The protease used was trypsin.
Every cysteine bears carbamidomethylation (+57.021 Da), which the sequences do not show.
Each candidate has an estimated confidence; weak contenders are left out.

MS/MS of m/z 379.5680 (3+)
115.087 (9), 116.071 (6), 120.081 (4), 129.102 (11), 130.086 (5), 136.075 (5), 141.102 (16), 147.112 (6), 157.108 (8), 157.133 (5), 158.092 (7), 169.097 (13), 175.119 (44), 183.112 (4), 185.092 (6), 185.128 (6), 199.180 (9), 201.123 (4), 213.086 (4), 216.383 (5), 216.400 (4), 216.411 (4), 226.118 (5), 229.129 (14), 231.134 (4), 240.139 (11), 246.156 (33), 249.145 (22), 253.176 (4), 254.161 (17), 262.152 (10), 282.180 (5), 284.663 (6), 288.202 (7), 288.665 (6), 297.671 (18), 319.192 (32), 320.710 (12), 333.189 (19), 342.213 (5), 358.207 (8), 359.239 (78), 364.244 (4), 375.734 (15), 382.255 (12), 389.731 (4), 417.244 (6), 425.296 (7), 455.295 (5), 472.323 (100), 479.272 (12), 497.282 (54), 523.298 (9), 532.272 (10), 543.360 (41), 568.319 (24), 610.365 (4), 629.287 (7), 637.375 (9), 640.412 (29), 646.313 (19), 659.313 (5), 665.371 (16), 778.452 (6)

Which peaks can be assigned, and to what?
int. PA-CO = 141.102, y1-H2O = 157.108, int. AL-CO = 157.133, y1-NH3 = 158.092, int. PA = 169.097, y1 = 175.119, int. DP-CO = 185.092, int. AL = 185.128, int. DP = 213.086, y2-NH3 = 229.129, b4-H2O²⁺ = 240.139, y2 = 246.156, b4²⁺ = 249.145, b2 = 254.161, int. PAL = 282.180, b5-H2O²⁺ = 288.665, b5²⁺ = 297.671, y6²⁺ = 320.710, b6²⁺ = 333.189, y3-NH3 = 342.213, y3 = 359.239, b3-H2O = 364.244, b3 = 382.255, b7²⁺ = 389.731, y4-NH3 = 455.295, y4 = 472.323, b4-H2O = 479.272, b4 = 497.282, y5 = 543.360, a6 = 637.375, y6 = 640.412, b6 = 665.371, b7 = 778.452

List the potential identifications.
RPKDPALIAR - firm, 99%

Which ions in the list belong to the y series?
y1, y2, y3, y4, y5 and y6.

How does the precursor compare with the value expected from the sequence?
We calculate m/z 379.5681, so the error is -0.4 ppm.